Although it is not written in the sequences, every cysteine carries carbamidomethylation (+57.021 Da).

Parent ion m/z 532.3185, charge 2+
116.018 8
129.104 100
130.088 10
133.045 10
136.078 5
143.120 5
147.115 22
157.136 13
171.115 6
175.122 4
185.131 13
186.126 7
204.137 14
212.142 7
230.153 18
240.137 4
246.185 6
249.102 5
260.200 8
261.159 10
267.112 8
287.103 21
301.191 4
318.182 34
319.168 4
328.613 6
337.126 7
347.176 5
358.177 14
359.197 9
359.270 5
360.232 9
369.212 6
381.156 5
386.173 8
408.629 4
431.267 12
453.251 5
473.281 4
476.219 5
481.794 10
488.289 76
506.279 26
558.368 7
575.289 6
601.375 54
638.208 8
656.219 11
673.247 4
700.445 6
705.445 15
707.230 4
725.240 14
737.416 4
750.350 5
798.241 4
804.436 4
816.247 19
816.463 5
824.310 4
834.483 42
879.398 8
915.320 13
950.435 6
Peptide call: TKEFAQVLK
Probability correct: 99%
Modified residues: none
Theoretical neutral mass: 1062.6073 Da
Mass error: +14.2 ppm
Bonds covered: 7 of 8
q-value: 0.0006
Observed mass: 1062.622 Da
Labelled peaks:
116.018 8 ?
129.104 100 y1-H2O
130.088 10 y1-NH3
133.045 10 ?
136.078 5 ?
143.120 5 ?
147.115 22 y1
157.136 13 ?
171.115 6 ?
175.122 4 ?
185.131 13 ?
186.126 7 ?
204.137 14 ?
212.142 7 b2-H2O
230.153 18 b2
240.137 4 ?
246.185 6 ?
249.102 5 ?
260.200 8 y2
261.159 10 ?
267.112 8 ?
287.103 21 ?
301.191 4 ?
318.182 34 ?
319.168 4 ?
328.613 6 ?
337.126 7 ?
347.176 5 ?
358.177 14 ?
359.197 9 b3
359.270 5 y3
360.232 9 ?
369.212 6 ?
381.156 5 ?
386.173 8 ?
408.629 4 ?
431.267 12 ?
453.251 5 ?
473.281 4 y8-NH3++
476.219 5 ?
481.794 10 y8++
488.289 76 ?
506.279 26 ?
558.368 7 y5
575.289 6 ?
601.375 54 ?
638.208 8 ?
656.219 11 ?
673.247 4 ?
700.445 6 ?
705.445 15 y6
707.230 4 ?
725.240 14 ?
737.416 4 ?
750.350 5 ?
798.241 4 ?
804.436 4 b7
816.247 19 ?
816.463 5 ?
824.310 4 ?
834.483 42 y7
879.398 8 ?
915.320 13 ?
950.435 6 ?
Further peaks fit a co-eluting peptide: LAEEDPSFR/2 at m/z 532.26, with y1 175.122, b2 185.131, y4 506.279, y6 750.350, y7 879.398, y8 950.435

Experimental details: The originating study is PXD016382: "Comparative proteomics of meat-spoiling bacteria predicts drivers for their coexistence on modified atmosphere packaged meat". Conditions of this sample: material: bacterial cells; medium: meat simulation medium; time: exponential growth phase. The digest was prepared with trypsin. Instrument and fragmentation method: Q Exactive HF-X, HCD.